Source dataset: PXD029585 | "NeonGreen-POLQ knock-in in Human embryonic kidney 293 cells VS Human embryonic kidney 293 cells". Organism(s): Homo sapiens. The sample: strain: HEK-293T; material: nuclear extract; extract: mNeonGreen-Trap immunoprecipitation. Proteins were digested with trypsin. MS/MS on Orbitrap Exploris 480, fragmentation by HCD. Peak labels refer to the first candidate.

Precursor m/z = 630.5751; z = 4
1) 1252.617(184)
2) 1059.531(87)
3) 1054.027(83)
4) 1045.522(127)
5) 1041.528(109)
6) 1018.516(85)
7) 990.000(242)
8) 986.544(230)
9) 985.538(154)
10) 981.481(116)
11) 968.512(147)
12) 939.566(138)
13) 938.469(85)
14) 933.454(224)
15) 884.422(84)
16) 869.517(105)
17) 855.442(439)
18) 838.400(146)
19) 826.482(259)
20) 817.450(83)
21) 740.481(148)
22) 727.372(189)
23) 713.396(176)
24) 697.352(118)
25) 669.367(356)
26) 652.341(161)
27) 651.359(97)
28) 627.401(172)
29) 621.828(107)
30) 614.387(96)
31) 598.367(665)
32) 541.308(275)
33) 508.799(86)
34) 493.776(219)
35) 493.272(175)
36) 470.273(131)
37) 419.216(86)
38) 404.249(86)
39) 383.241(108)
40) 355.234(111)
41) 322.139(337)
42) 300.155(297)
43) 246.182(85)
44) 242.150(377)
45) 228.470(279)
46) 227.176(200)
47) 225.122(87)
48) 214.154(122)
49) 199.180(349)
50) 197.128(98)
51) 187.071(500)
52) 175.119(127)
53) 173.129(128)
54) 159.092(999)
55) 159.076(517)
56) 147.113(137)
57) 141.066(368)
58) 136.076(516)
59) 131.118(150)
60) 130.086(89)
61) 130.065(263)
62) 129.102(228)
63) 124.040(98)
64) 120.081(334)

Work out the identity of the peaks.
y1 +K = 147.113 | y2 +V = 246.182 | y3 +H = 383.241 | y4 +S = 470.273 | y6 +QA = 669.367 | y7 +W = 855.442 | y8 +W = 1041.528 | y10 +PN = 1252.617 | y15++ = 933.454 | y17++ +QI = 1054.027 | b2 +GE = 187.071 | b3 +I = 300.155 | b16++ = 990.000 | y1-H2O = 129.102 | y1-NH3 = 130.086 | y6-H2O = 651.359 | y6-NH3 = 652.341 | y17-NH3++ = 1045.522 | b16-NH3++ = 981.481 | a2 = 159.076 | IL-CO internal = 199.180 | LQ-CO internal = 214.154 | IL internal = 227.176 | LQ internal = 242.150 | ILQ internal = 355.234 | W immonium = 159.092

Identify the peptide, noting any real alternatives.
* GEILQIVNREDPNWWQASHVK, 0.99

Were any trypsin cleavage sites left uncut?
Yes, 1: after R9.

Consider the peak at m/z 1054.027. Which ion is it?
The m/z 1054.027 peak is y17++, meaning the last 17 residues (QIVNREDPNWWQASHVK), charge 2+.